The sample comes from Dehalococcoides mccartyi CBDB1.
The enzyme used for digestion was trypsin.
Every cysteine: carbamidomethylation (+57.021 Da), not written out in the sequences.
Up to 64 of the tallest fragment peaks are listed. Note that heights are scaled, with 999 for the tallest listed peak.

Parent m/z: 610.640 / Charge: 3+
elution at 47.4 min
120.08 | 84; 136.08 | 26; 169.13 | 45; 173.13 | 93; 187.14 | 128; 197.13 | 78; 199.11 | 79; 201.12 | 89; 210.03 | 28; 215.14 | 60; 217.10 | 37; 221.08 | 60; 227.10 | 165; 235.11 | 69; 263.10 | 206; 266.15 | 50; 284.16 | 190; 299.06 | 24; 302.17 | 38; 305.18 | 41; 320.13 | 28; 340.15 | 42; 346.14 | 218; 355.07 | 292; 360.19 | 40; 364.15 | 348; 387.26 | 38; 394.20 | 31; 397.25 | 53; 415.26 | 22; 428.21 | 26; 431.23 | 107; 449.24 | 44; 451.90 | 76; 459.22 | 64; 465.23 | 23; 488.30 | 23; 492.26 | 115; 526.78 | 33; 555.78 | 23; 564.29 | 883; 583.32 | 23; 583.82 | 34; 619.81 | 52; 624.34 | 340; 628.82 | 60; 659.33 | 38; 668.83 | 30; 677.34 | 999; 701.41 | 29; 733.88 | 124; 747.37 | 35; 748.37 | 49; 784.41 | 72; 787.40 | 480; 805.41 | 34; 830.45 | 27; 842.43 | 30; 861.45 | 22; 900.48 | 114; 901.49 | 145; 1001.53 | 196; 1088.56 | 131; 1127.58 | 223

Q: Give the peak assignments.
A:
677.34 y12 2+
564.29 y10 2+
364.15 b3
1127.58 y10
346.14 b3-H2O
263.10 b2
227.10 internal-PE
901.49 y8
187.14 internal-TL-CO
733.88 y13 2+
120.08 Imm-F
199.11 internal-PE-CO
197.13 internal-TL-H2O
784.41 y14 2+
235.11 a2
459.22 b4-H2O
215.14 internal-TL
628.82 y11 2+
619.81 y11-H2O 2+
668.83 y12-NH3 2+
701.41 y6
830.45 y7
555.78 y10-NH3 2+
488.30 y4

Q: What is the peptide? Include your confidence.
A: FDTLPEPEAENVKNAR
Match probability: 99%

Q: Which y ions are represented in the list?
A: y4, y6, y7, y8, y10, y11, y12, y13 and y14.

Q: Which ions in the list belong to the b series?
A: b2 and b3.